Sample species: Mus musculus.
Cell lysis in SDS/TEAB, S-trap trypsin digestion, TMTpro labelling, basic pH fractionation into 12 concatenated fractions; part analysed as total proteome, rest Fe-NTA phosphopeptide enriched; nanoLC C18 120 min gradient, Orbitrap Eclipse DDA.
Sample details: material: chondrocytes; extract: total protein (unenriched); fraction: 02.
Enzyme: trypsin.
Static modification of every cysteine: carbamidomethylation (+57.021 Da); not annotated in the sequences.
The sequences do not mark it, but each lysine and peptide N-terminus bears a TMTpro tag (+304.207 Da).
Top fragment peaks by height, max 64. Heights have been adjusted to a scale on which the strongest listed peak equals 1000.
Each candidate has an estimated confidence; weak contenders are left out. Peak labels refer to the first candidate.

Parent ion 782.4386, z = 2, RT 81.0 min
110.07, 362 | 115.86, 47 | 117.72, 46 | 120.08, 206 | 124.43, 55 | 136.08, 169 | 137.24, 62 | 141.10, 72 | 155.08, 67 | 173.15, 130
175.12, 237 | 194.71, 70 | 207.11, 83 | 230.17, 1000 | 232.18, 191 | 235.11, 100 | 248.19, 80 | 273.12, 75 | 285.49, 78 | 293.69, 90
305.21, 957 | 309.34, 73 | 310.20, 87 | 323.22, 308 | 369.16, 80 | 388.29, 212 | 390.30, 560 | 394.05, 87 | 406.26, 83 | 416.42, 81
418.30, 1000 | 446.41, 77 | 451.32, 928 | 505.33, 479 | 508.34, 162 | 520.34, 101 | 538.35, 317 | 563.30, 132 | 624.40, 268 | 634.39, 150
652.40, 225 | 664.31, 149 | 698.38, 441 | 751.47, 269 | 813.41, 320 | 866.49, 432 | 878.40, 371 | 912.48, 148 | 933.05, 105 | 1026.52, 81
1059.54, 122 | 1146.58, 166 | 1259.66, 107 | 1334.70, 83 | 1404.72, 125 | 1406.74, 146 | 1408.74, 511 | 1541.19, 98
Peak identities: y1 = 451.32, y2 = 538.35, y3 = 698.38, y4 = 813.41, y5 = 912.48, y6 = 1059.54, y7 = 1146.58, b1 = 418.30, b2 = 505.33, b3 = 652.40, b4 = 751.47, b5 = 866.49, b6 = 1026.52, y2-H2O = 520.34, b3-H2O = 634.39, a1 = 390.30, a3 = 624.40, SF-CO internal = 207.11, SF internal = 235.11, immonium F = 120.08, whole tag = 305.21
Best hit: ISFVDCSK - 99%
Cleavages seen: 7 of 7; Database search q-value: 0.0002; Protein: Cystathionine gamma-lyase (Cth, Q8VCN5); Residues: 131-138; Species: Mus musculus